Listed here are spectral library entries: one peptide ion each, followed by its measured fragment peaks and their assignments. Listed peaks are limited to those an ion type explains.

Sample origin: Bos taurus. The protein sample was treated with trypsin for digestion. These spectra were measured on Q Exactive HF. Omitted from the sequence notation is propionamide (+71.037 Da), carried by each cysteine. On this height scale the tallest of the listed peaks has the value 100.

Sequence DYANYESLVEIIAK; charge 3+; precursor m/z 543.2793
129.102   29 <y1-H2O>
130.087   12 <y1-NH3>
136.076   58 <Y immonium>
147.113   20 <y1>
186.088   14 <int. AN>
201.124   27 <y2-NH3>
218.150   36 <y2>
229.119   21 <int. VE>
251.103   100 <a2>
278.115   10 <int. NY>
279.098   30 <b2>
331.234   32 <y3>
342.203   16 <int. LVE>
350.138   12 <b3>
573.361   44 <y5>
627.238   21 <b5>
672.432   71 <y6>
872.546   33 <y8>
Probability correct: 99%

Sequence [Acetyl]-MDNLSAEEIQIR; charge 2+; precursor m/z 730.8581
146.063   14 <a1>
174.058   33 <b1>
175.119   24 <y1>
201.123   12 <int. LS>
230.076   39 <int. DN>
289.085   16 <b2>
403.129   38 <b3>
416.260   11 <y3>
516.212   14 <b4>
529.346   12 <y4>
658.387   16 <y5>
787.428   33 <y6>
858.465   30 <y7>
945.498   100 <y8>
Probability correct: 99%